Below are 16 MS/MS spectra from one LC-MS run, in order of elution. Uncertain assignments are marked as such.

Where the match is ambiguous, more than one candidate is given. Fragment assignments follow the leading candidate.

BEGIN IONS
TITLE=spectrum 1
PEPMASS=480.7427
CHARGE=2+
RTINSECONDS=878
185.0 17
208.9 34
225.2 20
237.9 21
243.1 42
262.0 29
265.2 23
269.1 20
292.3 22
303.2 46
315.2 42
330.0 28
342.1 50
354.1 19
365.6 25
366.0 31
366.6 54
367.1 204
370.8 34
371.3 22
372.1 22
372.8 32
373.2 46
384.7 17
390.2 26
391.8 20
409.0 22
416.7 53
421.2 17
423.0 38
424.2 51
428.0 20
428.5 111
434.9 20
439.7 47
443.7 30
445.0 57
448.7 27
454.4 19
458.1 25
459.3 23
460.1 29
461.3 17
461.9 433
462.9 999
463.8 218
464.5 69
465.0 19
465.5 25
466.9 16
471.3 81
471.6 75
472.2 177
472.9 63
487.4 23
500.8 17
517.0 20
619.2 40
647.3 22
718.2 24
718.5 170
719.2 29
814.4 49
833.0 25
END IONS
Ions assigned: 243.1 is b2, 262.0 is y2, 342.1 is b3, 373.2 is y3-NH3, 390.2 is y3, 619.2 is y5, 718.5 is y6, 814.4 is b7
Peptide: NQVNDKDK (90%)

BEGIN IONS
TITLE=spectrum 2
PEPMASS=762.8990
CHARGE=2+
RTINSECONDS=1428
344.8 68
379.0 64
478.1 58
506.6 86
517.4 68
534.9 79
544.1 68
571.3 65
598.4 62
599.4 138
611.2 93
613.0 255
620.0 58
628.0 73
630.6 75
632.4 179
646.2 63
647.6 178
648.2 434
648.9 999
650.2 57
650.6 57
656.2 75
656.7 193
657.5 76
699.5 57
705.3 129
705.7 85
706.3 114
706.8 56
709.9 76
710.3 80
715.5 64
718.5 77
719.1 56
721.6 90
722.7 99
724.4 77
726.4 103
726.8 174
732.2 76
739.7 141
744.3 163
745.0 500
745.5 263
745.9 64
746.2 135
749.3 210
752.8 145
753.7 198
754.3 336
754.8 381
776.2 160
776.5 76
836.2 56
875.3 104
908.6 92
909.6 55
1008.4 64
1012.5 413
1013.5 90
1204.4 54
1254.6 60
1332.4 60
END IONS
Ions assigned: 506.6 is y9++, 517.4 is y4, 599.4 is y11++, 628.0 is y12++, 632.4 is y5, 650.2 is b7, 656.7 is y13++, 705.7 is y14++, 719.1 is y6, 732.2 is b8-NH3, 749.3 is b8, 754.3 is precursor-H2O++, 754.8 is precursor-NH3++, 776.2 is y7, 875.3 is y8, 1008.4 is b11, 1012.5 is y9, 1013.5 is y9 M+1, 1204.4 is b13-H2O, 1254.6 is y12, 1332.4 is b14-H2O
Peptide: NVGGGKHVGSDLTQR (99%)

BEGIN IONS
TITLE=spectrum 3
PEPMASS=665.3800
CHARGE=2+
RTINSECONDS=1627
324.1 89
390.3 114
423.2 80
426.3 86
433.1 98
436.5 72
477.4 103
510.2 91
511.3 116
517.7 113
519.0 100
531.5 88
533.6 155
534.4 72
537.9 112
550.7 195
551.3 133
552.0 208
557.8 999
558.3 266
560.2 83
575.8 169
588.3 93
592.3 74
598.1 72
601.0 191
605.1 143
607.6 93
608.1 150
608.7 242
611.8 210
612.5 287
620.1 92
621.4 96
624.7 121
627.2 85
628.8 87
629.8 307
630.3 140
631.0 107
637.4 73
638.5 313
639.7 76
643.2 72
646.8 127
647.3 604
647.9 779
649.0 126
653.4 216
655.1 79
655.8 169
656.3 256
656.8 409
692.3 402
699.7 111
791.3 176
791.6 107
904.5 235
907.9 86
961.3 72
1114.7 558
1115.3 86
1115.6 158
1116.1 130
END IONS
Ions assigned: 390.3 is y3, 426.3 is b4, 511.3 is a5, 557.8 is y10++, 588.3 is y5-NH3, 605.1 is y5, 621.4 is b6-NH3, 638.5 is b6, 656.8 is precursor-H2O++, 692.3 is y6, 791.3 is y7, 904.5 is y8, 1114.7 is y10
Peptide: SKPLLVSQSSQR (99%)

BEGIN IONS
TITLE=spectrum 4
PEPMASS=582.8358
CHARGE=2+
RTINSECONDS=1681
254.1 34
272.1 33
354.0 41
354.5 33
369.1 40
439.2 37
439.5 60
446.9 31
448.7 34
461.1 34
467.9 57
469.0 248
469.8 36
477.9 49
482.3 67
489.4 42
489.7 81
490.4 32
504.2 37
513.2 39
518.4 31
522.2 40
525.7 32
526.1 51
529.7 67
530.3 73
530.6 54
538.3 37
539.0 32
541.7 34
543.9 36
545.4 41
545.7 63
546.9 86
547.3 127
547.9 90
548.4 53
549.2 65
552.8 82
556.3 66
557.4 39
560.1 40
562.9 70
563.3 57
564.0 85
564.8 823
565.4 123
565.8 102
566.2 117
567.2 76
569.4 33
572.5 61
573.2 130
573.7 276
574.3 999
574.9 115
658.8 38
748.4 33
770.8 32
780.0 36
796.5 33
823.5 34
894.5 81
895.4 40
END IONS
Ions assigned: 254.1 is b2-NH3, 369.1 is y3, 482.3 is y4, 574.3 is precursor-H2O++, 796.5 is b7, 823.5 is y7, 894.5 is y8, 895.4 is y8 M+1
Peptide: NRALEVIHGR (95%)

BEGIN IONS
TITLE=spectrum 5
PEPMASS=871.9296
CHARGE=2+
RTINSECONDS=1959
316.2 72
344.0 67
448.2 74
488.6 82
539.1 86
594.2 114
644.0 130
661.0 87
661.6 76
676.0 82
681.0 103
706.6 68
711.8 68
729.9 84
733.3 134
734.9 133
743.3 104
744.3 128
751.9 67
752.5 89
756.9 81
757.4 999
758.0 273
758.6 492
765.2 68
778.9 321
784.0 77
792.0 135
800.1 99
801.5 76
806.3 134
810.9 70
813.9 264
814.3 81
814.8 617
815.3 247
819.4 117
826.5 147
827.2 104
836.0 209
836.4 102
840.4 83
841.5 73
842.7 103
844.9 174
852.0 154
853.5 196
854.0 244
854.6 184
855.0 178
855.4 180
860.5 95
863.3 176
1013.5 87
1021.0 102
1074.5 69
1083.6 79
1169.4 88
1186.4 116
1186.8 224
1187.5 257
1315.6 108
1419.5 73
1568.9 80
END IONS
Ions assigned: 448.2 is y3, 488.6 is y8++, 539.1 is b5-H2O, 733.3 is y6, 778.9 is y13++, 1186.8 is y10, 1315.6 is y11, 1568.9 is b14
Peptide: GEIQEPNNKGEVC(cam)IR (90%)

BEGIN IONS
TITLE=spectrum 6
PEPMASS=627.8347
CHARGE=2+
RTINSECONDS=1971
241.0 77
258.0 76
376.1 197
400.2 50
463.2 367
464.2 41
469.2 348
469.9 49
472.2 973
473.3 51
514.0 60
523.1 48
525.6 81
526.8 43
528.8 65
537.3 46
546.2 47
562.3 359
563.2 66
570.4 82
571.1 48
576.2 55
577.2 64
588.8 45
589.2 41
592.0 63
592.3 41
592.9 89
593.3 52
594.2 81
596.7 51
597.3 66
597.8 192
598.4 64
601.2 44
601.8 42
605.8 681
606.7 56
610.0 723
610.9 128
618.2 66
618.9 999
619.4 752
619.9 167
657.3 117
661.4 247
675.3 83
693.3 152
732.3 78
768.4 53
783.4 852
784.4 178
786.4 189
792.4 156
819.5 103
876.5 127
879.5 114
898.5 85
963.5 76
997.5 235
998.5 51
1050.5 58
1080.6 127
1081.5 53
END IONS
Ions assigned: 258.0 is b2, 469.2 is y3, 472.2 is b4, 473.3 is b4 M+1, 618.9 is precursor-H2O++, 657.3 is b6, 768.4 is b7-H2O, 783.4 is y6, 784.4 is y6 M+1, 786.4 is b7, 898.5 is y7, 997.5 is y8, 998.5 is y8 M+1, 1080.6 is b9, 1081.5 is b9 M+1
Peptide: TRVDGKEFFR (99%)

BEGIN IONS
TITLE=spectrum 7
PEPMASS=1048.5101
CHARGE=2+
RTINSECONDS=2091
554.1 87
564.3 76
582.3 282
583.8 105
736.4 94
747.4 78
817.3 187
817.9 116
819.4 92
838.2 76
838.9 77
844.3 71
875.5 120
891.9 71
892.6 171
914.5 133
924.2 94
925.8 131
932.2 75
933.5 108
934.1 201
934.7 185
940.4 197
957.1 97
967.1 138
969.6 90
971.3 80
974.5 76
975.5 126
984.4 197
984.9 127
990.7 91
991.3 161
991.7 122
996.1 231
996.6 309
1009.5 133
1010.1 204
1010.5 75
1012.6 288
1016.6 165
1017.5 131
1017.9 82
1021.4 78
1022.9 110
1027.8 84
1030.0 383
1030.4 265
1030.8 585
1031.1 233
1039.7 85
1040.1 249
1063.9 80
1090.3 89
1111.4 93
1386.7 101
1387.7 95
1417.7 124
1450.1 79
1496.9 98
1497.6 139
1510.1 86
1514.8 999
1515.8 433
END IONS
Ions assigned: 564.3 is b5-H2O, 582.3 is b5, 736.4 is b7, 875.5 is y8, 1021.4 is b10, 1039.7 is precursor-H2O++, 1090.3 is b11-H2O, 1417.7 is y14, 1514.8 is y15, 1515.8 is y15 M+1
Peptide: SEVEHPGPSTSIGGINYSHK (90%)

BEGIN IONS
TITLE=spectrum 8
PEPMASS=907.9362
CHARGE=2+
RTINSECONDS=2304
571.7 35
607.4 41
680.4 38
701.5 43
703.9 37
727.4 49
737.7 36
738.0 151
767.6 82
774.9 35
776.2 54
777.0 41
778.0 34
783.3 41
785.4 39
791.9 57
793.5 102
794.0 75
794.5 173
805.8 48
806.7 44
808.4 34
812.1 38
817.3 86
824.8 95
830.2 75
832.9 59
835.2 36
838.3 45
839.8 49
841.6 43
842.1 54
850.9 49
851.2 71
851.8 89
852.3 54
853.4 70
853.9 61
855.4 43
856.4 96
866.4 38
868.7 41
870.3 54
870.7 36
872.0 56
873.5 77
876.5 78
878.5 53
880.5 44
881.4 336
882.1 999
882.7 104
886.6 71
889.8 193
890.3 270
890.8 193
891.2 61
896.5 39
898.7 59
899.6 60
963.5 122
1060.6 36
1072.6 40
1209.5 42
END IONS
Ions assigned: 607.4 is b6, 738.0 is y13++, 794.5 is y14++, 817.3 is b8-H2O, 963.5 is b9, 1060.6 is b10
Peptide: GLGLHEEVQPSMDSSTK (90%)

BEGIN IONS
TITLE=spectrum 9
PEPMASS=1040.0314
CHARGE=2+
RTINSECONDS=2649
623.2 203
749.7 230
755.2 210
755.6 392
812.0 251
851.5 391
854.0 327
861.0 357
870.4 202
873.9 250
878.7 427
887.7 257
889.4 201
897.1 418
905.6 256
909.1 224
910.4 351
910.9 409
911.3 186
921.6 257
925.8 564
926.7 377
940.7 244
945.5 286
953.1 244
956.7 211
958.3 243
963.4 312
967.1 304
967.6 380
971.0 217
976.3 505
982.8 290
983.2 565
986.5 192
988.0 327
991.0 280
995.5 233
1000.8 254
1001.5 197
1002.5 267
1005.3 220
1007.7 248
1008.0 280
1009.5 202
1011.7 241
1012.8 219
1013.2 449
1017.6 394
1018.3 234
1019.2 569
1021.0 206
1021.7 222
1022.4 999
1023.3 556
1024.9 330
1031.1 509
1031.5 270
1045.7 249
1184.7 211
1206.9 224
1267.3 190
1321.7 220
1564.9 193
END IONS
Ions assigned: 851.5 is y7, 854.0 is b15++, 910.4 is b16++, 967.1 is b17++, 1031.1 is precursor-H2O++, 1206.9 is y10, 1321.7 is y11, 1564.9 is y14
Peptide: THFEAGDDRAKEYVSLLK (90%)

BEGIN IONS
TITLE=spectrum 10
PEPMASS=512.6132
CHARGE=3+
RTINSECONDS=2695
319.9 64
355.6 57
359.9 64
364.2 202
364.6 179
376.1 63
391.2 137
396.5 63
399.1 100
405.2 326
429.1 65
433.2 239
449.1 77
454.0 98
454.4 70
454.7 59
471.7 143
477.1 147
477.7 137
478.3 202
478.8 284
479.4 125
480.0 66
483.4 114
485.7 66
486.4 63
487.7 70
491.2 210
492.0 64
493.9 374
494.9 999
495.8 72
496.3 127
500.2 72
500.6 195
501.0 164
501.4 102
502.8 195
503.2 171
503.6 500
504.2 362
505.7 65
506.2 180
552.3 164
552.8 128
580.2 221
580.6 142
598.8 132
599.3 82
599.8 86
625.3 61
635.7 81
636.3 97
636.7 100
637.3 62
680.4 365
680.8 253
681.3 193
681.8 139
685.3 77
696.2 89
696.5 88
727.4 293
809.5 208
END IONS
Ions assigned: 376.1 is y3, 405.2 is b8++, 433.2 is y4, 478.8 is b9++, 552.3 is b10++, 580.2 is y5, 696.5 is b7, 727.4 is y6, 809.5 is b8
Peptide: NAKPVEGIFFGTQK (90%)

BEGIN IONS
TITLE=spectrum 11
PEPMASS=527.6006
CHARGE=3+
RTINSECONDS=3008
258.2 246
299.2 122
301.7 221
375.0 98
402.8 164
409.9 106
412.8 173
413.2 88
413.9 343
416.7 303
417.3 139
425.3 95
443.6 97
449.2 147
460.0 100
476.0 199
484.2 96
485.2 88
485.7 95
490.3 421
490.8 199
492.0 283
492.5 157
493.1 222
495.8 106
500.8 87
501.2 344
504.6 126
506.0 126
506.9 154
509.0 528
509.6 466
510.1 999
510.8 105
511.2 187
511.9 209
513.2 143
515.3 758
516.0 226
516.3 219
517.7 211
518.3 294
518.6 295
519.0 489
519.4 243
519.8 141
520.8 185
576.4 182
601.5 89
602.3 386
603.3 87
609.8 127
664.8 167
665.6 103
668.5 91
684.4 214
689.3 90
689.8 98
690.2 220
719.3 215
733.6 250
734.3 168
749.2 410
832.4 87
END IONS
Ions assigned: 416.7 is b7++, 490.3 is b8++, 495.8 is y9++, 515.3 is y5, 602.3 is y6, 603.3 is y6 M+1, 609.8 is y11++, 719.3 is b6, 749.2 is y7, 832.4 is b7
Peptide: SFQNNQLFSPSVGR (90%)

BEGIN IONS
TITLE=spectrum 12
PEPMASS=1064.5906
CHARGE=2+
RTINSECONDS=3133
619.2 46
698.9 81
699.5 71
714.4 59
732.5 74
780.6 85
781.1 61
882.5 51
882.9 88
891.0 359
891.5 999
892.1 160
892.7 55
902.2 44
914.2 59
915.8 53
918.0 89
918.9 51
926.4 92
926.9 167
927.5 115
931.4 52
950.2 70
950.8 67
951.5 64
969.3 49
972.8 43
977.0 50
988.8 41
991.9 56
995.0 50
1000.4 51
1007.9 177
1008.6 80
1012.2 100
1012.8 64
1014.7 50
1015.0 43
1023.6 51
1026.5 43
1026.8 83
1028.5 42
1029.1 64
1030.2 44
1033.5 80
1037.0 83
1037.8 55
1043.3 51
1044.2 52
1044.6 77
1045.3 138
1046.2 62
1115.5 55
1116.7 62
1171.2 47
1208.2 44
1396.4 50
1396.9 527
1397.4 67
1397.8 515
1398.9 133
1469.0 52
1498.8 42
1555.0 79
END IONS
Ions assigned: 698.9 is y13++, 714.4 is b7-H2O, 732.5 is b7, 882.5 is b9-H2O, 891.0 is y17++, 926.9 is y18++, 931.4 is y8, 1007.9 is y19++, 1044.6 is y9, 1396.9 is y13, 1555.0 is y15
Peptide: LYAPESAPALALNAQIEKTK (90%)

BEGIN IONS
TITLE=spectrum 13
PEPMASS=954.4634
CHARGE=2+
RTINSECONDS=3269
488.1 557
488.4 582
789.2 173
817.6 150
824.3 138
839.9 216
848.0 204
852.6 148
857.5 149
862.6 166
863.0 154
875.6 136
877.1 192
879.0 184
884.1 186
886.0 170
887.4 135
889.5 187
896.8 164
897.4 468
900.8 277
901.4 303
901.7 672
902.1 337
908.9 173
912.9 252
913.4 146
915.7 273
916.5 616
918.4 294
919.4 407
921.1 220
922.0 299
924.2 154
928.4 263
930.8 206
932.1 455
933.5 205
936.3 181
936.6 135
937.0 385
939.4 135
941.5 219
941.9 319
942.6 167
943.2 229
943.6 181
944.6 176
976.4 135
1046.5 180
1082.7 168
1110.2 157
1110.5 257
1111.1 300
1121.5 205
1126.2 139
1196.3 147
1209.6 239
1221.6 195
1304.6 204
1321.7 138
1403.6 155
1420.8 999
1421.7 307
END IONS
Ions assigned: 488.4 is y4, 848.0 is y15++, 862.6 is b8, 976.4 is b9-NH3, 1046.5 is y9, 1121.5 is b10, 1209.6 is y10, 1304.6 is b12-NH3, 1321.7 is b12, 1403.6 is b13-NH3, 1420.8 is b13, 1421.7 is b13 M+1
Peptide: VNLGSEVYMQAEVPDTR (90%)

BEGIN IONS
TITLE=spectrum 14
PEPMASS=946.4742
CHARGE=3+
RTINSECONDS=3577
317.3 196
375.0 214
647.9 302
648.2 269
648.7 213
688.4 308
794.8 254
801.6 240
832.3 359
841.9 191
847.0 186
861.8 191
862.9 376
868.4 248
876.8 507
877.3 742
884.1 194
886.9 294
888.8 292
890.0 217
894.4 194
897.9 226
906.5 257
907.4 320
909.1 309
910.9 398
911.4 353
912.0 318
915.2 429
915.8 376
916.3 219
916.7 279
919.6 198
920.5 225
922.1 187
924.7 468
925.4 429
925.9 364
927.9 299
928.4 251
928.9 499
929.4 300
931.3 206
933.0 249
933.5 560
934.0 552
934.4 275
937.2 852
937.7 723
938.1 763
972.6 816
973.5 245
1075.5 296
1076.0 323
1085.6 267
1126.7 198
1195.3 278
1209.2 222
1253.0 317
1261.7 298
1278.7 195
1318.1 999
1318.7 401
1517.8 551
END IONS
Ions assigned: 317.3 is y3, 688.4 is y7, 801.6 is y8, 877.3 is b16++, 915.8 is y9, 924.7 is b17-H2O++, 927.9 is y26+++, 928.9 is y18++, 933.5 is b17++, 972.6 is y10, 973.5 is y10 M+1, 1076.0 is b20++, 1085.6 is y11, 1318.1 is b25++
Peptide: GC(cam)GFVQFANRQSAEEAIGNLNGTVIGK (90%)

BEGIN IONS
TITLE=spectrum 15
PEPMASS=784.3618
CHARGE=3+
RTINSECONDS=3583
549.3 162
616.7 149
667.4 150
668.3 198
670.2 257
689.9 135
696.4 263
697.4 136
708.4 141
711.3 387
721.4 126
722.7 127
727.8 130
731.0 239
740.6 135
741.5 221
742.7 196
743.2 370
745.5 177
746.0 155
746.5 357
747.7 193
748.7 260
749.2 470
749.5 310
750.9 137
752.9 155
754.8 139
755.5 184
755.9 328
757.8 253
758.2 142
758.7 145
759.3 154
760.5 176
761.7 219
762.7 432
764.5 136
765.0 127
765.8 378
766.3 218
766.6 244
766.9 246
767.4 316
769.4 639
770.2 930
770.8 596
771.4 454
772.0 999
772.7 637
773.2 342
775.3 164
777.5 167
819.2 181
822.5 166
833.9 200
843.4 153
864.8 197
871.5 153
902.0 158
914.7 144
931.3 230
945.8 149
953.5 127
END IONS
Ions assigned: 549.3 is y5, 696.4 is y6, 697.4 is y6 M+1, 711.3 is b16++, 754.8 is b17++, 765.8 is y16++, 843.4 is y7, 902.0 is b19++
Peptide: FGPAVGYEGGNGGGNSSFFSSVTR (60%)

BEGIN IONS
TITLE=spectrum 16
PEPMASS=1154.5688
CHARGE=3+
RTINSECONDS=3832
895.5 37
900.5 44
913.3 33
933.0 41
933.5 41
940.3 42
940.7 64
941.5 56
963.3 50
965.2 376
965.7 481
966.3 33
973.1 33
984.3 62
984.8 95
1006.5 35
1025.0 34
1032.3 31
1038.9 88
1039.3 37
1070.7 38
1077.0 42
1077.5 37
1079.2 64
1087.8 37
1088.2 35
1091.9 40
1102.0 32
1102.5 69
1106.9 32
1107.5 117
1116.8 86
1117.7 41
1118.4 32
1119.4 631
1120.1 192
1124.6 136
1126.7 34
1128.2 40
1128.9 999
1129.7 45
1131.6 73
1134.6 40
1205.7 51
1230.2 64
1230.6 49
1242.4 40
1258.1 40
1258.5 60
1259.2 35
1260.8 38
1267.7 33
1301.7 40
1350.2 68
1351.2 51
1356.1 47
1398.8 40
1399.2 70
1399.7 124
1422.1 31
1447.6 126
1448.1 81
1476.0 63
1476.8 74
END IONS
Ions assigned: 965.2 is y28+++, 1038.9 is y30+++, 1447.6 is y28++
Peptide: FSNYGPPPSGPSAPVDAFLVTEYKPQAPPMGSR (90%)

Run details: Derived from Arabidopsis thaliana. Recorded for this sample: strain: Col-0; material: seedlings; time: 12 days growth; extract: Strep-Tactin affinity purification of TST-AGO1 complexes. Digested with trypsin. MS/MS on Orbitrap Fusion, fragmentation by CID. Low-resolution MS/MS; allow 0.5 m/z on fragment masses.